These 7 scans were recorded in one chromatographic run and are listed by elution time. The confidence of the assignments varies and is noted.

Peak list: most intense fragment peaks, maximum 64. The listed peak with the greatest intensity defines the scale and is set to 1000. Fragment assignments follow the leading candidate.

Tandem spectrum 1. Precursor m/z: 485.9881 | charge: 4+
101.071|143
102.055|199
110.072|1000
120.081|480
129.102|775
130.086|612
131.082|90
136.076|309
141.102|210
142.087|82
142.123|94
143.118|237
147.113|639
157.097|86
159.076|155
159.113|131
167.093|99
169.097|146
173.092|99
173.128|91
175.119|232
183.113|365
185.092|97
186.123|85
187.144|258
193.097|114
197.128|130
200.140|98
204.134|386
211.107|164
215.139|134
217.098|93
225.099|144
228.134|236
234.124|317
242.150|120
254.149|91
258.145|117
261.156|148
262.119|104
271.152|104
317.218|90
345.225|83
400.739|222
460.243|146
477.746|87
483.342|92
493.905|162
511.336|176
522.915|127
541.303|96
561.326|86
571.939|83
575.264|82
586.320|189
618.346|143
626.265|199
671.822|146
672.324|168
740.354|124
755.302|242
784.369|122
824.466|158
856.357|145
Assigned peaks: nothing assigned
Call: none found

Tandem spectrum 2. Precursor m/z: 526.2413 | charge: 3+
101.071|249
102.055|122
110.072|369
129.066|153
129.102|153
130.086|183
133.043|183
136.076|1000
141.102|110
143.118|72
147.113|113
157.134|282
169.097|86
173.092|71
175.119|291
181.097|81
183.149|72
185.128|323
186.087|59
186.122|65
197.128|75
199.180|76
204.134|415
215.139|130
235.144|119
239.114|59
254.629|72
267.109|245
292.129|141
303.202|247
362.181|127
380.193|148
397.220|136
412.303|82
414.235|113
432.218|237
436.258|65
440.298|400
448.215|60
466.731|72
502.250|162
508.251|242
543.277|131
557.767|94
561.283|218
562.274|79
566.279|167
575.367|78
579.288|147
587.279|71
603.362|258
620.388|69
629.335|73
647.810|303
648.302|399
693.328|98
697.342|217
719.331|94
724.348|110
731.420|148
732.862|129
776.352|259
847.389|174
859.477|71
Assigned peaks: 147.11 -> y1+ +K | 561.28 -> y4+ +EE[+57.0215]V | 724.35 -> y5+ +Y | 267.11 -> b2+ +HE | 380.19 -> b3+ +L | 508.25 -> b4+ +Q | 254.63 -> b4++ | 579.29 -> b5+ +A | 693.33 -> b6+ +N | 129.10 -> y1-H2O+ | 130.09 -> y1-NH3+ | 414.24 -> y3-H2O+ | 543.28 -> y4-H2O+ | 362.18 -> b3-H2O+ | 239.11 -> a2+ | 101.07 -> Imm-Q | 102.06 -> Imm-E | 110.07 -> Imm-H | 133.04 -> Imm-C(cam) | 136.08 -> Imm-Y
Call: HELQANC[+57.0215]YEE[+57.0215]VK
Reliability: 30%
Other candidates: HELQANC[+57.0215]YEEVK[+57.0215] 15%

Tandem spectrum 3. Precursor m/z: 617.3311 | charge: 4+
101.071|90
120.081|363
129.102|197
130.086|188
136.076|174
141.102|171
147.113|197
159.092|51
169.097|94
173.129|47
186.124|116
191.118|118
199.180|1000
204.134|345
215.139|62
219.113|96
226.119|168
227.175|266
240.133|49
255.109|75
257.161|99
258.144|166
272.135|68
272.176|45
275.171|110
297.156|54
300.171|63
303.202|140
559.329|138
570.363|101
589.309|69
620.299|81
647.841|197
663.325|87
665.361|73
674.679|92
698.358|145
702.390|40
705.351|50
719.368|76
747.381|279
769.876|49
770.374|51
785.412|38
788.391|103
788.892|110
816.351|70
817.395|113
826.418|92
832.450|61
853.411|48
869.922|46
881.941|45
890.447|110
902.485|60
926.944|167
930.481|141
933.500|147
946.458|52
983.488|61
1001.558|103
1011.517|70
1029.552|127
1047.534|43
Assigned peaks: 147.11 -> y1+ +K | 275.17 -> y2+ +Q | 665.36 -> y5+ +YNI | 647.84 -> y11++ | 705.35 -> y12++ +D | 769.88 -> y13++ +E | 826.42 -> y14++ +L | 890.45 -> y15++ +Q | 1011.52 -> y17++ +GK[+57.0215] | 674.68 -> y17+++ | 698.36 -> y18+++ +A | 747.38 -> y19+++ +F | 227.18 -> b2+ +LI | 129.10 -> y1-H2O+ | 130.09 -> y1-NH3+ | 257.16 -> y2-H2O+ | 258.14 -> y2-NH3+ | 881.94 -> y15-NH3++ | 199.18 -> a2+ | 191.12 -> internal FA-CO | 215.14 -> internal TL | 219.11 -> internal FA | 101.07 -> Imm-Q | 120.08 -> Imm-F | 136.08 -> Imm-Y | 770.37 -> y13++ isotope
Call: LIFAGK[+57.0215]QLEDGRTLSDYNIQK
Reliability: 70%

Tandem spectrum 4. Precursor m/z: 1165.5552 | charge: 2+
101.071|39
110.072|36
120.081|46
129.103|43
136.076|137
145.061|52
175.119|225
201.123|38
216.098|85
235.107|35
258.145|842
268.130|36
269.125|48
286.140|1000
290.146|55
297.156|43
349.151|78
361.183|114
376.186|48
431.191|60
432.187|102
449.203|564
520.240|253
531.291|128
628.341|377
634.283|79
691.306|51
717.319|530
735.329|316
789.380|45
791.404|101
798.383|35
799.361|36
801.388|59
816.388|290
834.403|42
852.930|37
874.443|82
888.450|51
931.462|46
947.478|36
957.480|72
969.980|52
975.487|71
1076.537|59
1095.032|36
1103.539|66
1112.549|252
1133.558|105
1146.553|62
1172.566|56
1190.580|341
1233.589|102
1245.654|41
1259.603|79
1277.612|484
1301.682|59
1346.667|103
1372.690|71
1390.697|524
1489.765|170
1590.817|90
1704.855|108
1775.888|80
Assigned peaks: 175.12 -> y1+ +R | 290.15 -> y2+ +D | 361.18 -> y3+ +A | 798.38 -> y15++ | 286.14 -> b2+ +[+57.0215]-DL | 449.20 -> b3+ +Y | 520.24 -> b4+ +A | 634.28 -> b5+ +N | 735.33 -> b6+ +T | 834.40 -> b7+ +V | 947.48 -> b8+ +L | 789.38 -> y15-H2O++ | 268.13 -> b2-H2O+ | 431.19 -> b3-H2O+ | 717.32 -> b6-H2O+ | 816.39 -> b7-H2O+ | 145.06 -> a1+ | 258.15 -> a2+ | 201.12 -> internal TV | 216.10 -> internal NT | 235.11 -> internal YA | 349.15 -> internal YAN | 136.08 -> Imm-Y
Call: [+57.0215]-DLYANTVLSGGTTMYPDIADR
Reliability: 70%

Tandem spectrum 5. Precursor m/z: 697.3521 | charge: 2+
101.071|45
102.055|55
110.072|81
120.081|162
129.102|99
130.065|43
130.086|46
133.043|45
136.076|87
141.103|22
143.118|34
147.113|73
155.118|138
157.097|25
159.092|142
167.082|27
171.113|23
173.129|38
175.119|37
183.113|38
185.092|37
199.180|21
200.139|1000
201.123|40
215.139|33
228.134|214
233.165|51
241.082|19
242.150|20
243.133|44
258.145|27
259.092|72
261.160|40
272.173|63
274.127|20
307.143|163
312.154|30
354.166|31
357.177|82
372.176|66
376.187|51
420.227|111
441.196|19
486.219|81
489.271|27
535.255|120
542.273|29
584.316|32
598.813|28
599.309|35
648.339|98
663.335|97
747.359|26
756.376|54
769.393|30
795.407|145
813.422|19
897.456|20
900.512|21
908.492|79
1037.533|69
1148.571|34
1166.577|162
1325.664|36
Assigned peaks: 147.11 -> y1+ +K | 307.14 -> y2+ +C[+57.0215] | 420.23 -> y3+ +L | 535.26 -> y4+ +D | 648.34 -> y5+ +L | 795.41 -> y6+ +F | 908.49 -> y7+ +L | 1037.53 -> y8+ +E | 1166.58 -> y9+ +E | 228.13 -> b2+ +[+57.0215]-GI | 357.18 -> b3+ +E | 486.22 -> b4+ +E | 599.31 -> b5+ +L | 129.10 -> y1-H2O+ | 130.09 -> y1-NH3+ | 1148.57 -> y9-H2O+ | 200.14 -> a2+ | 215.14 -> internal IE-CO | 233.17 -> internal LF-CO | 241.08 -> internal EE-H2O | 243.13 -> internal IE | 259.09 -> internal EE | 261.16 -> internal LF | 354.17 -> internal IEE-H2O | 372.18 -> internal IEE | 376.19 -> internal FLD | 489.27 -> internal LFLD | 102.06 -> Imm-E | 120.08 -> Imm-F | 133.04 -> Imm-C(cam)
Call: [+57.0215]-GIEELFLDLC[+57.0215]K
Reliability: 35%

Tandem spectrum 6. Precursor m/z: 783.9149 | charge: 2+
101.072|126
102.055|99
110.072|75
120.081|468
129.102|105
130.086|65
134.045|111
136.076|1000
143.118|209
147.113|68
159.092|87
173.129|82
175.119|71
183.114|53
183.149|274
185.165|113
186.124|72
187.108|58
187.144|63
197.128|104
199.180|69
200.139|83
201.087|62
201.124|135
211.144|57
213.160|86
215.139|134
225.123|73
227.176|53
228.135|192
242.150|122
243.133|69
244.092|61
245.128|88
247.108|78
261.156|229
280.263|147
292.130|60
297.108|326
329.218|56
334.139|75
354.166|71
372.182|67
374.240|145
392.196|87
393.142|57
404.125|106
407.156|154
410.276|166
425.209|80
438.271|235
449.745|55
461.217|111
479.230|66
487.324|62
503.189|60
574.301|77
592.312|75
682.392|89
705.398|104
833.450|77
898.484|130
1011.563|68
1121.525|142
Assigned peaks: 134.05 -> y1+ +D | 297.11 -> y2+ +Y | 228.14 -> b2+ +[+57.0215]-LG | 438.27 -> b4+ +PI | 682.39 -> b6+ +PF | 407.16 -> y3-H2O+ | 898.48 -> b8-H2O+ | 1011.56 -> b9-H2O+ | 143.12 -> a1+ | 200.14 -> a2+ | 410.28 -> a4+ | 392.20 -> internal PFF | 479.23 -> internal PFFS | 592.31 -> internal PFFSL | 705.40 -> internal PFFSLL | 101.07 -> Imm-Q | 120.08 -> Imm-F | 136.08 -> Imm-Y
Call: [+57.0215]-LGPIPFFSLLQYD
Reliability: 40%

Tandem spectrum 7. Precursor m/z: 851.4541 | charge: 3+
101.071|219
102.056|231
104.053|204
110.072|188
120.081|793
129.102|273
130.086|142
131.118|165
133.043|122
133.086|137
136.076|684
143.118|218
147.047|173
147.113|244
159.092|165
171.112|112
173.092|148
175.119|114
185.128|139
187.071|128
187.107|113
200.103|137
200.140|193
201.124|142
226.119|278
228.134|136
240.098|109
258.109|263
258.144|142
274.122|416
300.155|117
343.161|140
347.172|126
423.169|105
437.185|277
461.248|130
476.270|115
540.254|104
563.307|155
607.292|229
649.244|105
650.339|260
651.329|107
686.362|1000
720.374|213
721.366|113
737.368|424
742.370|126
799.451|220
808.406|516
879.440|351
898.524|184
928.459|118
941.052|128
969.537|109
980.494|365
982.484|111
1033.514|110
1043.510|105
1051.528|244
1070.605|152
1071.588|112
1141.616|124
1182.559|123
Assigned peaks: 147.11 -> y1+ +K | 461.25 -> y3+ +WQ | 686.36 -> y5+ +PQ | 799.45 -> y6+ +I | 898.52 -> y7+ +V | 969.54 -> y8+ +A | 1070.61 -> y9+ +T | 1141.62 -> y10+ +A | 343.16 -> b3+ +DVQ | 742.37 -> b6+ +R[+0.9840]EI | 129.10 -> y1-H2O+ | 130.09 -> y1-NH3+ | 258.14 -> y2-NH3+ | 187.11 -> a2+ | 240.10 -> internal GEA-H2O | 258.11 -> internal GEA | 300.16 -> internal IAD | 540.25 -> internal PQWQ | 101.07 -> Imm-Q | 102.06 -> Imm-E | 159.09 -> Imm-W
Call: DVQR[+0.9840]EIADLGEALATAVIPQWQK
Reliability: 40%

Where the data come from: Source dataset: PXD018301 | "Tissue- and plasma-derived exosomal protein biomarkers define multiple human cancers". The study covers Homo sapiens and Mus musculus. Experimental condition: strain: 4T1 (breast cancer cell line); material: exosomes from cell culture supernatant; extract: sequential ultracentrifugation, tryptic digest. Digestion was done with trypsin. Fragmented using HCD.